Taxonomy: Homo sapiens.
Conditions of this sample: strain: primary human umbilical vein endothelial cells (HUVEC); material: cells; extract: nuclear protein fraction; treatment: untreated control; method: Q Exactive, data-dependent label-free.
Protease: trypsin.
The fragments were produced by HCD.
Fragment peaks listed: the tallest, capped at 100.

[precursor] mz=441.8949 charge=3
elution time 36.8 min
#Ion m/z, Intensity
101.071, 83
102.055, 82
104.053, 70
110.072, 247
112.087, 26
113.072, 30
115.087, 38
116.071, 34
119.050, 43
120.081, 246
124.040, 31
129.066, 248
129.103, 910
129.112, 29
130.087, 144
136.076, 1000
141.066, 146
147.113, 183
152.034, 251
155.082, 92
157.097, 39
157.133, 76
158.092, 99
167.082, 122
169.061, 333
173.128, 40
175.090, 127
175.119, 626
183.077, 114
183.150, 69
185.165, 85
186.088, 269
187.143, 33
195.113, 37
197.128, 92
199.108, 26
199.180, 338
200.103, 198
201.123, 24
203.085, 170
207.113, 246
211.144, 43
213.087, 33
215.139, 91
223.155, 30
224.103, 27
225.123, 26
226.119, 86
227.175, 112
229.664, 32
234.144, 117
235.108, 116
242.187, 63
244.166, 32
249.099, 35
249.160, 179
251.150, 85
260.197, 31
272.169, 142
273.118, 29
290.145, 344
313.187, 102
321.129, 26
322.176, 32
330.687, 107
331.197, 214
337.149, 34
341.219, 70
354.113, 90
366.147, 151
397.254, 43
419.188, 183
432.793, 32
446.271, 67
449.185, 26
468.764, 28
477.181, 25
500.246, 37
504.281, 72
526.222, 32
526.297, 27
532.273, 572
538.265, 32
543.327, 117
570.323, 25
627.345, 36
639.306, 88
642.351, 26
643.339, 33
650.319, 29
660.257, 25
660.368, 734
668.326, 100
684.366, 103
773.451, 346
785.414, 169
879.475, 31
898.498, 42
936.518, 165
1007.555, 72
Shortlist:
- GQMAYIKLEDR: 99%
Chemical formula: C57H94N16O18S
Error: -1.8 ppm
Explained intensity: 43%
Backbone bonds with an ion: 9 of 10
Source protein: Adaptin ear-binding coat-associated protein 2 (NECAP2, Q9NVZ3)
Organism: Homo sapiens
Neutral mass: 1322.663 Da
Residues whose order the peaks leave open: G1-Q2
Marked peaks: y1 = 175.119 | y2 = 290.145 | y3 = 419.188 | y4 = 532.273 | y5 = 660.368 | y5^2+ = 330.687 | y6 = 773.451 | y7 = 936.518 | y7^2+ = 468.764 | y8 = 1007.555 | y8^2+ = 504.281 | b2 = 186.088 | y2-NH3 = 273.118 | y5-H2O = 642.351 | y5-NH3 = 643.339 | y5-NH3^2+ = 322.176 | b2-NH3 = 169.061 | a2 = 158.092 | internal MAY = 366.147 | imm(Q) = 101.071 | imm(E) = 102.055 | imm(M) = 104.053 | imm(R-NH3) = 112.087 | imm(R) = 129.112 | imm(Y) = 136.076